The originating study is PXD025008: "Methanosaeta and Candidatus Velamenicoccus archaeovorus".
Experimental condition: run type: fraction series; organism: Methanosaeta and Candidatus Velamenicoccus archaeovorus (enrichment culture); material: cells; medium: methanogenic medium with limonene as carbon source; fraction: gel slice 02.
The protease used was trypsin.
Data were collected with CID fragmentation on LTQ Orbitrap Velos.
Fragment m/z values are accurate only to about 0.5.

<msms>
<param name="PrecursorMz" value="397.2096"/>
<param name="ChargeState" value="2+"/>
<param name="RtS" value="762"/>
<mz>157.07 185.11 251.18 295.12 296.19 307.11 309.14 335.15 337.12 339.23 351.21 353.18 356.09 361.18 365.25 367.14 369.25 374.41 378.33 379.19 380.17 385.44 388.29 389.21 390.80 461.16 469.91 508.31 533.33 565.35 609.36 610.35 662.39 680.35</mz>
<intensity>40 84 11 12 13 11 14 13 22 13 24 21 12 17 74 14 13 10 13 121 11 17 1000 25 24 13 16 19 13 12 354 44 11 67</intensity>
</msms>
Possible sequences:
* IATDM(+15.99)VK	high, 90%
Modifications: oxidation on M5; Calculated monoisotopic mass: 792.4051 Da; Precursor error: -0.6 ppm; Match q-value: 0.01; Precursor neutral mass: 792.405 Da
Fragment ions: {"a2": 157.07, "b2": 185.11, "precursor-H2O++": 388.29, "y5": 609.36, "y5 isotope": 610.35, "y6": 680.35}